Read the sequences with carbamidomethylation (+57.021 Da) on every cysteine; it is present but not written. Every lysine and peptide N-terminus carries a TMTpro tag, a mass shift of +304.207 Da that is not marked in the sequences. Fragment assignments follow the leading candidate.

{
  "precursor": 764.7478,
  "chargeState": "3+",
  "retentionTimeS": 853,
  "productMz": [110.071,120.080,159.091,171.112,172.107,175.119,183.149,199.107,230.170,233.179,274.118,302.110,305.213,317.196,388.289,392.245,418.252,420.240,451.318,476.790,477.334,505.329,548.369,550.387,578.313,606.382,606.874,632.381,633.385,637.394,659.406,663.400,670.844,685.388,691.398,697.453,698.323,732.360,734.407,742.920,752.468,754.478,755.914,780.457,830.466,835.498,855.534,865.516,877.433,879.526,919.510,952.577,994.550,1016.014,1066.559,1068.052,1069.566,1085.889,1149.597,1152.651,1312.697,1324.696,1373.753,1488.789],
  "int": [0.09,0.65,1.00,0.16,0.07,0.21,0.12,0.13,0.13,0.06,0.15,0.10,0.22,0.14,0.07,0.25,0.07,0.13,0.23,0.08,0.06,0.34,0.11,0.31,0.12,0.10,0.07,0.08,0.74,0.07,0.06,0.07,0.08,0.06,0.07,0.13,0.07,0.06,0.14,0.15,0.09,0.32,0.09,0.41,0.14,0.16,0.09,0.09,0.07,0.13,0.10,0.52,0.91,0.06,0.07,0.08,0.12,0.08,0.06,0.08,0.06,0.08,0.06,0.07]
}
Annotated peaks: 120.08 [imm F]; 159.09 [imm W]; 171.11 [int(PT-CO)]; 199.11 [int(PT)]; 274.12 [int(DW-CO)]; 302.11 [int(DW)]; 305.21 [cleaved tag]; 392.25 [b1]; 476.79 [y6²⁺]; 477.33 [a2]; 505.33 [b2]; 550.39 [y2]; 633.39 [b3]; 637.39 [int(GFK)]; 697.45 [y3]; 754.48 [y4]; 780.46 [b4]; 835.50 [int(PTGFK)]; 855.53 [y5]; 879.53 [b5]; 952.58 [y6]; 994.55 [b6]
Putative peptide: SIQFVDWCPTGFKV
Confidence: 0.99
Mods: only the fixed ones; Chemical formula: C95[13C]14H164N20[15N]4O27S; Calculated monoisotopic mass: 2291.2270 Da; Mass error: -2.3 ppm; Bond coverage: 11 of 13; Measured neutral mass: 2291.222 Da; Cleavage: one end was not made by the enzyme; Residues whose order the peaks leave open: W7-C8, K13-V14

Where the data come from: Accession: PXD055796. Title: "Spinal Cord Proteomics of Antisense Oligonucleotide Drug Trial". Species: Homo sapiens. Sample conditions: run type: fraction series; material: spinal cord tissue; extract: high-pH reversed-phase peptide fraction; fraction: 25. Protein cleavage by trypsin. Spectra from Orbitrap Astral, fragmentation method HCD.